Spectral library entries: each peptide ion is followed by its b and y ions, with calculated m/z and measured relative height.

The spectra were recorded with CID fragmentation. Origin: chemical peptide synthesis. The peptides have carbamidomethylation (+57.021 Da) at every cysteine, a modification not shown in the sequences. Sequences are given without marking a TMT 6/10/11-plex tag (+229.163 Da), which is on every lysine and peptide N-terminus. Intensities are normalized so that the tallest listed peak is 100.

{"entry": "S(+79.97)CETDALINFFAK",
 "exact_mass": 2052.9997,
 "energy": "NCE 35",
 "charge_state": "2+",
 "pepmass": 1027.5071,
 "peak_mz": [376.276, 397.169, 447.313, 594.381, 684.890, 686.242, 741.450, 787.289, 855.493, 902.316, 968.577, 973.354, 1081.661, 1086.438, 1152.698, 1199.522, 1267.725, 1313.565, 1368.772, 1460.633, 1497.815, 1607.701, 1657.846, 1678.739],
 "h": [18, 5, 22, 19, 1, 8, 21, 3, 60, 48, 36, 11, 18, 17, 100, 19, 14, 7, 18, 6, 4, 5, 13, 6],
 "ion": ["y1", "b1", "y2", "y3", "y10^2", "b3", "y4", "b4", "y5", "b5", "y6", "b6", "y7", "b7", "y8", "b8", "y9", "b9", "y10", "b10", "y11", "b11", "y12", "b12"]}

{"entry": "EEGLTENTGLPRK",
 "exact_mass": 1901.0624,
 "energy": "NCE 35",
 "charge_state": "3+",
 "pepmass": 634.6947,
 "peak_mz": [188.642, 315.218, 359.213, 371.760, 376.276, 400.271, 450.795, 488.255, 507.816, 545.277, 572.338, 622.862, 658.361, 679.404, 707.914, 742.514, 759.409, 763.904, 772.436, 799.535, 888.451, 900.583, 1002.494, 1014.626, 1103.542, 1143.668, 1160.563, 1244.716, 1273.647],
 "h": [1, 5, 17, 6, 21, 8, 8, 28, 100, 13, 19, 12, 20, 6, 85, 4, 15, 19, 96, 6, 38, 2, 7, 4, 3, 4, 13, 2, 8],
 "ion": ["y1^2", "y3^2", "b1", "y4^2", "y1", "y5^2", "y6^2", "b2", "y7^2", "b3", "y8^2", "y9^2", "b4", "y10^2", "y11^2", "y4", "b5", "b12^2", "y12^2", "y5", "b6", "y6", "b7", "y7", "b8", "y8", "b9", "y9", "b10"]}

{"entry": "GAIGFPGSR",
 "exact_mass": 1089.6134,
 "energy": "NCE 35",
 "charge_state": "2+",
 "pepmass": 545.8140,
 "peak_mz": [175.119, 262.151, 287.192, 358.229, 416.225, 471.313, 528.334, 563.294, 620.315, 675.403, 733.399, 804.436, 829.477, 916.509],
 "h": [7, 2, 10, 22, 23, 24, 39, 5, 27, 100, 17, 8, 8, 18],
 "ion": ["y1", "y2", "b1", "b2", "y4", "b3", "b4", "y5", "y6", "b5", "y7", "y8", "b7", "b8"]}

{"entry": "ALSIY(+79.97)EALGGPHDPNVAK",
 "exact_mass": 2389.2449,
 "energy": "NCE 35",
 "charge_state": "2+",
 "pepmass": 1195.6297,
 "peak_mz": [376.276, 414.291, 447.313, 501.323, 546.381, 614.407, 660.424, 702.893, 757.477, 759.881, 857.437, 865.921, 872.504, 888.930, 945.472, 972.477, 986.480, 988.988, 1009.563, 1045.530, 1057.517, 1106.616, 1163.637, 1170.601, 1220.658, 1227.622, 1284.644, 1333.743, 1381.697, 1404.780, 1518.755, 1533.822, 1633.782, 1776.852, 1844.878, 1943.947, 1976.968],
 "h": [9, 2, 6, 3, 3, 3, 1, 1, 100, 4, 3, 3, 10, 2, 1, 2, 11, 4, 4, 3, 13, 16, 61, 18, 19, 12, 11, 7, 1, 6, 8, 2, 60, 2, 1, 3, 2],
 "ion": ["y1", "b2", "y2", "b3", "y3", "b4", "y4", "y12^2", "y5", "b12^2", "b5", "b14^2", "y6", "y14^2", "y15^2", "b16^2", "b6", "y16^2", "y7", "y17^2", "b7", "y8", "y9", "b8", "y10", "b9", "b10", "y11", "b11", "y12", "b12", "y13", "b13", "y14", "b15", "b16", "y16"]}

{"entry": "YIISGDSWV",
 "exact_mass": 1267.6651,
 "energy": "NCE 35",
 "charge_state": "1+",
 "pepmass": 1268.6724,
 "peak_mz": [393.234, 506.225, 619.402, 706.434, 763.362, 876.446, 878.482, 965.514, 1151.593],
 "h": [10, 22, 27, 15, 6, 1, 100, 38, 37],
 "ion": ["b1", "y4", "b3", "b4", "y7", "y8", "b6", "b7", "b8"]}

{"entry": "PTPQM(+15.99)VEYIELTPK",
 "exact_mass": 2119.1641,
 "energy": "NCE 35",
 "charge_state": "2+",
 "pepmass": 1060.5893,
 "peak_mz": [376.276, 428.271, 473.328, 574.376, 687.460, 816.503, 929.587, 1028.528, 1092.650, 1191.592, 1221.693, 1304.676, 1433.718, 1546.802, 1647.850, 1692.908],
 "h": [2, 2, 12, 2, 2, 2, 1, 100, 1, 1, 1, 2, 2, 2, 4, 1],
 "ion": ["y1", "b2", "y2", "y3", "y4", "y5", "y6", "b7", "y7", "b8", "y8", "b9", "b10", "b11", "b12", "y12"]}

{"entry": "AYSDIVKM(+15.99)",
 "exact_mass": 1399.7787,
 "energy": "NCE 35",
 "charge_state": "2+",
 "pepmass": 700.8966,
 "peak_mz": [301.207, 464.271, 523.311, 551.303, 618.374, 622.380, 666.330, 735.464, 779.414, 850.491, 878.482, 937.523, 1100.586],
 "h": [14, 9, 11, 6, 100, 11, 57, 31, 12, 9, 16, 8, 9],
 "ion": ["b1", "b2", "y2", "b3", "b7^2", "y3", "b4", "y4", "b5", "y5", "b6", "y6", "y7"]}

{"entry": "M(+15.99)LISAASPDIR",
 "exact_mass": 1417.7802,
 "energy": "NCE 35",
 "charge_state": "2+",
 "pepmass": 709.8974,
 "peak_mz": [288.203, 329.680, 377.206, 490.290, 500.283, 587.315, 603.374, 658.352, 690.406, 729.389, 761.443, 816.421, 832.480, 919.512, 929.505, 1042.589, 1131.592, 1244.676],
 "h": [100, 1, 7, 5, 4, 7, 13, 11, 7, 4, 7, 19, 9, 16, 7, 11, 100, 6],
 "ion": ["y2", "y6^2", "b1", "b2", "y4", "y5", "b3", "y6", "b4", "y7", "b5", "y8", "b6", "b7", "y9", "y10", "b9", "b10"]}

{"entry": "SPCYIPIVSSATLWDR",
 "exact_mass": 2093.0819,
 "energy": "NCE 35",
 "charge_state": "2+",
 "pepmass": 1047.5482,
 "peak_mz": [317.202, 476.225, 574.286, 589.309, 690.357, 737.349, 761.394, 848.426, 850.433, 889.451, 935.458, 947.486, 1034.526, 1060.570, 1147.611, 1159.638, 1244.663, 1246.670, 1357.747, 1404.740, 1505.787, 1520.811, 1618.871, 1680.841, 1777.894, 1919.977],
 "h": [5, 1, 6, 1, 2, 32, 2, 3, 45, 4, 10, 2, 3, 6, 3, 7, 100, 7, 12, 1, 2, 5, 1, 2, 25, 8],
 "ion": ["b1", "y3", "b3", "y4", "y5", "b4", "y6", "y7", "b5", "y15^2", "y8", "b6", "y9", "b7", "y10", "b8", "y11", "b9", "y12", "b11", "b12", "y13", "b13", "y14", "y15", "b15"]}

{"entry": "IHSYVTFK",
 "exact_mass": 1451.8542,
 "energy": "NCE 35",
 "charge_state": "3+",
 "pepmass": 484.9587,
 "peak_mz": [240.660, 262.176, 284.176, 312.700, 343.254, 362.234, 365.708, 376.276, 415.242, 443.765, 465.766, 523.344, 539.300, 567.345, 624.392, 723.460, 730.409, 829.477],
 "h": [3, 2, 7, 7, 8, 4, 67, 42, 100, 5, 34, 59, 4, 9, 92, 22, 13, 9],
 "ion": ["b2^2", "y2^2", "b3^2", "y3^2", "b1", "y4^2", "b4^2", "y1", "b5^2", "y5^2", "b6^2", "y2", "b7^2", "b3", "y3", "y4", "b4", "b5"]}

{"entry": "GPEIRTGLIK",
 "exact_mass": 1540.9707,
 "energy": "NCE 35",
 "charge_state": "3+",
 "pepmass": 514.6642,
 "peak_mz": [245.184, 287.192, 376.276, 384.244, 391.740, 442.264, 458.811, 470.774, 489.360, 527.316, 583.858, 602.444, 626.371, 628.400, 659.465, 760.513],
 "h": [3, 62, 100, 41, 56, 12, 9, 12, 88, 12, 32, 18, 26, 38, 44, 79],
 "ion": ["y2^2", "b1", "y1", "b2", "b5^2", "b6^2", "y6^2", "b7^2", "y2", "b8^2", "b9^2", "y3", "b4", "y9^2", "y4", "y5"]}